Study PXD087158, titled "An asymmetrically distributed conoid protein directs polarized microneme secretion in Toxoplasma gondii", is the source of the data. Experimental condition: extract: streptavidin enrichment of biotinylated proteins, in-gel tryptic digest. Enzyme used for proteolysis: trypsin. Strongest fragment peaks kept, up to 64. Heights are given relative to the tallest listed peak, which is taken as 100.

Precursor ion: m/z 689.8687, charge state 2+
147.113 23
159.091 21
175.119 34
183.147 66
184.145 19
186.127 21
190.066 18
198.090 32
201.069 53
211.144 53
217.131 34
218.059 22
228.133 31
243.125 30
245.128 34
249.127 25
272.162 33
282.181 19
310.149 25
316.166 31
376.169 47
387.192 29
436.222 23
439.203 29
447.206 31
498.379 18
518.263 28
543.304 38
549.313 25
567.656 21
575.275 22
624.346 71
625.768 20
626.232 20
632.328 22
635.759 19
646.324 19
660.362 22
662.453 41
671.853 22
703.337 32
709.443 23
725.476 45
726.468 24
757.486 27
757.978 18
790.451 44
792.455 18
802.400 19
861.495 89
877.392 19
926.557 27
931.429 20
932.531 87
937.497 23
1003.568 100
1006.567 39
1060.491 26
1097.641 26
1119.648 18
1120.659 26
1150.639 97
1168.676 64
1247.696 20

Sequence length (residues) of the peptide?
Length: 13 residues.

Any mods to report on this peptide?
No, none.

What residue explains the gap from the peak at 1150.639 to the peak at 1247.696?
Between the peaks lies a gap of 97.057, matching proline (P), for which the residue mass is 97.053.

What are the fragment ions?
175.119 -> y(1), 549.313 -> y(5), 790.451 -> y(7), 861.495 -> y(8), 932.531 -> y(9), 1003.568 -> y(10), 1150.639 -> y(11), 1247.696 -> y(12), 624.346 -> y(12) 2+, 376.169 -> b(3), 447.206 -> b(4), 228.133 -> internal GLG, 316.166 -> internal PFA

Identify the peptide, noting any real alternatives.
MPFAAAQLGLGFR 0.99

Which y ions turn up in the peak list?
y1, y5, y7, y8, y9, y10, y11 and y12.

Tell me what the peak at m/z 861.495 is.
The ion y(8) accounts for m/z 861.495: the last 8 residues (AQLGLGFR), charge 1+.

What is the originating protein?
glycine--tRNA ligase (TGME49_256990, S8GBM3), residues 357 to 369.

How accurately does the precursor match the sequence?
The mass error is +0.1 ppm, as the calculated m/z is 689.8686.